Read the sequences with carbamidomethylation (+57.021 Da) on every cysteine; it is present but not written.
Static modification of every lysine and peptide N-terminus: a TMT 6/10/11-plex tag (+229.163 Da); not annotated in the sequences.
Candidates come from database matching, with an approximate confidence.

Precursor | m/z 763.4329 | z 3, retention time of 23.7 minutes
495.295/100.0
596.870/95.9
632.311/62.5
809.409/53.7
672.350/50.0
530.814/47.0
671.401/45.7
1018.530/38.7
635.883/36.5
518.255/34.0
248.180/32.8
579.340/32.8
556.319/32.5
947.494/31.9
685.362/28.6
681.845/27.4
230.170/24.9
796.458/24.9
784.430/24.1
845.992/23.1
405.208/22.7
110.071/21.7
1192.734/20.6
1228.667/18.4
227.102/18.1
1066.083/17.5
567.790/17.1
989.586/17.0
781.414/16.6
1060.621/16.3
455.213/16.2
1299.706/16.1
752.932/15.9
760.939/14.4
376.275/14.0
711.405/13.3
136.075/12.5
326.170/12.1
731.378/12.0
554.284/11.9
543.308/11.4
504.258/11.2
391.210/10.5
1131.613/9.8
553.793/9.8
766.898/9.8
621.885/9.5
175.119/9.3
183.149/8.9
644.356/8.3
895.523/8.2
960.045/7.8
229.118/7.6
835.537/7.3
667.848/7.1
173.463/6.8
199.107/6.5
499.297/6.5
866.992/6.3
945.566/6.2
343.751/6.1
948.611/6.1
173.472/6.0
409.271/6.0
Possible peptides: {"KVMGDAPIAYVEGPGGIR": "secure, 99%"}
Mods: only the fixed ones
Mass error: +0.2 ppm
Matched intensity: 43%
Backbone bonds with an ion: 12 of 17
Protein: Putative GTP-binding protein (CTHT_0052700, G0SDR3)
Location: 379-396
Organism: Chaetomium thermophilum
Residues the ladder does not order: K1-V2, G4-D5, P14-I17
Assigned peaks:
b5^2+	495.295
b6^2+	530.814
b9^2+	671.401
y10	1018.530
b8^2+	635.883
b7^2+	579.340
y6	556.319
y9	947.494
y7	685.362
whole tag	230.170
y8	784.430
y12	1228.667
b5	989.586
b6	1060.621
y13	1299.706
b10^2+	752.932
imm(Y)	136.075
y11	1131.613
y1	175.119
int. VE	229.118
y5	499.297
b12^2+	866.992
b2^2+	343.751
b3^2+	409.271

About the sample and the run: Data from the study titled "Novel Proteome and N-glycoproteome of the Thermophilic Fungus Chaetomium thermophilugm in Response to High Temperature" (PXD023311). The material is from Thermochaetoides thermophila. Experimental condition: strain: CGMCC 3.17990; material: mycelium; medium: CCM medium; time: 3 days growth; temperature: 30, 50 and 55 °C mixed in one TMT set; fraction: 12. The digest was prepared with trypsin. Spectra from Q Exactive Plus, fragmentation method HCD.